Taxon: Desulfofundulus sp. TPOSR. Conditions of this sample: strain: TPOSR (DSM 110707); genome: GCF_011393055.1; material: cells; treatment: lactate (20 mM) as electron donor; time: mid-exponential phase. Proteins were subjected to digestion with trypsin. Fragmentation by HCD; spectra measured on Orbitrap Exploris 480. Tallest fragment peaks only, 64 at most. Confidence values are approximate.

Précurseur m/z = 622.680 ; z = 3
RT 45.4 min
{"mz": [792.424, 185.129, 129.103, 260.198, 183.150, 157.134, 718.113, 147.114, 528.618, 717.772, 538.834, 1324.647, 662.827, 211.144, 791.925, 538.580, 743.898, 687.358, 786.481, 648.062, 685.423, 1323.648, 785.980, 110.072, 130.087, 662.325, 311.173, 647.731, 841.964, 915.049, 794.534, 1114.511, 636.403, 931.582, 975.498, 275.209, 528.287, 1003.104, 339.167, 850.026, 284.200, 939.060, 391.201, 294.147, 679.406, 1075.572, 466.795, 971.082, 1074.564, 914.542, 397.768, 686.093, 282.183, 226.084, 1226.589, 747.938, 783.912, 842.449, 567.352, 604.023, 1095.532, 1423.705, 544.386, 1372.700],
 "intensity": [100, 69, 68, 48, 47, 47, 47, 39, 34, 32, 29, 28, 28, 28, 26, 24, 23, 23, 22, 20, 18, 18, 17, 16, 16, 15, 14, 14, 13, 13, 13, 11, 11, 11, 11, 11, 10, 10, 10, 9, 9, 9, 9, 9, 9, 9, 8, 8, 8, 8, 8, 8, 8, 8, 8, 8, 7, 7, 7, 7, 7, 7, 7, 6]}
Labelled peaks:
- y1, 147.114
- y2, 260.198
- y11, 1372.700
- y13++, 791.925
- y13+++, 528.287
- b2, 185.129
- b3, 284.200
- y1-H2O, 129.103
- y1-NH3, 130.087
- a2, 157.134
- internal-PLA, 282.183
Likeliest peptide: ALVPLAEMYRYAIDLK
Est. probability: 90%
Chemical formula: C87H140N20O23S | Theoretical neutral mass: 1865.0121 Da | Matched intensity: 28% | Bond coverage: 5 of 15 | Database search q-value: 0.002 | Source protein: Elongation factor G (SAMN02745219_00901, A0A1M6DGA6) | Protein positions: 619-634 | Neutral mass: 1865.018 Da